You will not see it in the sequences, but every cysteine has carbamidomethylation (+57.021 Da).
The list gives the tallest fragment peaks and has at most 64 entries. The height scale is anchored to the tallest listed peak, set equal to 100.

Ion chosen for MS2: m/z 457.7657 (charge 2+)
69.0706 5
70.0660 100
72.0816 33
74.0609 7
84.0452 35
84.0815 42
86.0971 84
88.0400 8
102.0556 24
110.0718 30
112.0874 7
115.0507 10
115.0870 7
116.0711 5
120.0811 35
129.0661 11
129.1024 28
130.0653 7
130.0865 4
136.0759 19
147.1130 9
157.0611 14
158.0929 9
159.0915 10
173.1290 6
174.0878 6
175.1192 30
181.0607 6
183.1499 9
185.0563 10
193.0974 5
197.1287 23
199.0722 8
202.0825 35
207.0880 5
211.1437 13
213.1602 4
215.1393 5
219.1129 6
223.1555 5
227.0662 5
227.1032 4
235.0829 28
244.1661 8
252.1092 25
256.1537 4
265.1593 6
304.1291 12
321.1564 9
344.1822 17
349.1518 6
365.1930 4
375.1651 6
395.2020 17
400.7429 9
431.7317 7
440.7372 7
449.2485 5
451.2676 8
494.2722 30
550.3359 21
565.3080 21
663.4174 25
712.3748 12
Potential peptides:
1. NHLVLYR	confident, 98%
Explained intensity: 34%
Backbone bonds with an ion: 5 of 6
Neutral mass: 913.517 Da
Order not fixed by the main ion series: L5-Y6
Ions assigned:
69.0706 5 ?
70.0660 100 ?
72.0816 33 imm V
74.0609 7 ?
84.0452 35 ?
84.0815 42 ?
86.0971 84 imm L/I
88.0400 8 ?
102.0556 24 ?
110.0718 30 imm H
112.0874 7 imm R-NH3
115.0507 10 ?
115.0870 7 ?
116.0711 5 ?
120.0811 35 ?
129.0661 11 ?
129.1024 28 ?
130.0653 7 ?
130.0865 4 ?
136.0759 19 imm Y
147.1130 9 ?
157.0611 14 ?
158.0929 9 y1-NH3
159.0915 10 ?
173.1290 6 ?
174.0878 6 ?
175.1192 30 y1
181.0607 6 ?
183.1499 9 ?
185.0563 10 ?
193.0974 5 ?
197.1287 23 ?
199.0722 8 ?
202.0825 35 ?
207.0880 5 ?
211.1437 13 ?
213.1602 4 ?
215.1393 5 ?
219.1129 6 ?
223.1555 5 ?
227.0662 5 ?
227.1032 4 ?
235.0829 28 b2-NH3
244.1661 8 ?
252.1092 25 b2
256.1537 4 ?
265.1593 6 ?
304.1291 12 ?
321.1564 9 y2-NH3
344.1822 17 ?
349.1518 6 ?
365.1930 4 b3
375.1651 6 ?
395.2020 17 ?
400.7429 9 y6^2
431.7317 7 ?
440.7372 7 ?
449.2485 5 precursor-NH3^2
451.2676 8 y3
494.2722 30 ?
550.3359 21 y4
565.3080 21 ?
663.4174 25 y5
712.3748 12 ?

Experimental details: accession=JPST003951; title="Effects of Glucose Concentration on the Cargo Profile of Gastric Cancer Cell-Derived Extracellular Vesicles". Source organism: Mus musculus. Sample details: strain: GAN-KP gastric cancer cells; material: extracellular vesicles from conditioned medium. Protein digestion was performed with trypsin. What were the spectra measured on? Q Exactive.